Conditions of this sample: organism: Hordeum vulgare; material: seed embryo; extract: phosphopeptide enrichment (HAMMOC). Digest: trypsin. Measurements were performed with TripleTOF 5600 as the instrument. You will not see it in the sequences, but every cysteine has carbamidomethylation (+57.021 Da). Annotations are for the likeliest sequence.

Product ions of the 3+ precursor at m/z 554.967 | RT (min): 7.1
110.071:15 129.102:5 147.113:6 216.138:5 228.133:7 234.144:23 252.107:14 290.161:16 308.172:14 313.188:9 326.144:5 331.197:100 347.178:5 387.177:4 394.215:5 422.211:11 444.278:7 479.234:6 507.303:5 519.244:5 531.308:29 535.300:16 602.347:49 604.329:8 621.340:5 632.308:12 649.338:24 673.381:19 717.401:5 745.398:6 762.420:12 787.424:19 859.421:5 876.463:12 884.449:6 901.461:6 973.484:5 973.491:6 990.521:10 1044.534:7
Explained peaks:
110.071  Imm-H
129.102  y1-H2O
147.113  y1
216.138  y2-H2O
228.133  int. NL
234.144  y2
252.107  int. HN
290.161  b3-H2O
308.172  b3
313.188  y3-H2O
331.197  y3
394.215  y8²⁺
422.211  b4
444.278  y4
479.234  int. HNLN
507.303  a5
531.308  y5
535.300  b5
602.347  y6
621.340  y12²⁺
632.308  b6-NH3
649.338  b6
673.381  y7
745.398  b7-NH3
762.420  b7
787.424  y8
859.421  b8-NH3
876.463  b8
884.449  y9-NH3
901.461  y9
973.484  b9-NH3
990.521  b9
1044.534  b10-NH3
Top hit: GIHNLNLNNAASIPSK (very strong, 99%)
Molecular formula: C71H119N23O23
Monoisotopic mass: 1661.8849 Da
Intensity explained: 93%
Neutral mass: 1661.879 Da
Residues whose order the peaks leave open: G1-H3